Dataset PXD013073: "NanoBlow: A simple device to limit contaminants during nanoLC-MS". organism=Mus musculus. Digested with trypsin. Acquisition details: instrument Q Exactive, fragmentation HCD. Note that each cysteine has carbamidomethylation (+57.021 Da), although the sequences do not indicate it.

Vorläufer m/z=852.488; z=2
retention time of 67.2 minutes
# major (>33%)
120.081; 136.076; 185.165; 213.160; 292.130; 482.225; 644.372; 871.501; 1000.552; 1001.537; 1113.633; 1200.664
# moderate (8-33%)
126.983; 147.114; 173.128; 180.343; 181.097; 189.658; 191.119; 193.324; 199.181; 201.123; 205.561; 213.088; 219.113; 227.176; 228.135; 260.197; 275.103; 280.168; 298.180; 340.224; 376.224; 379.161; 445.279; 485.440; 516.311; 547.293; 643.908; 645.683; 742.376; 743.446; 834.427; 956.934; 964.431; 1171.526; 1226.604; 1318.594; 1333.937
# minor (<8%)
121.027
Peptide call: VIYQSLEGAVQAGQLK
Posterior probability: 0.90
Close rivals: nothing close
Chemical formula: C76H126N20O24
Monoisotopic mass: 1702.9254 Da
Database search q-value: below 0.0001
Protein's organism: Mus musculus
Order not shown by the fragments: V1-I2, G8-A9, G13-Q14
Peaks accounted for: 136.076 -> Imm-Y | 147.114 -> y1 | 173.128 -> internal SL-CO | 185.165 -> a2 | 201.123 -> internal SL | 213.160 -> b2 | 228.135 -> internal VQ | 260.197 -> y2 | 292.130 -> internal YQ | 376.224 -> b3 | 379.161 -> internal YQS | 445.279 -> y4 | 516.311 -> y5 | 644.372 -> y6 | 743.446 -> y7 | 871.501 -> y9 | 1000.552 -> y10 | 1113.633 -> y11 | 1200.664 -> y12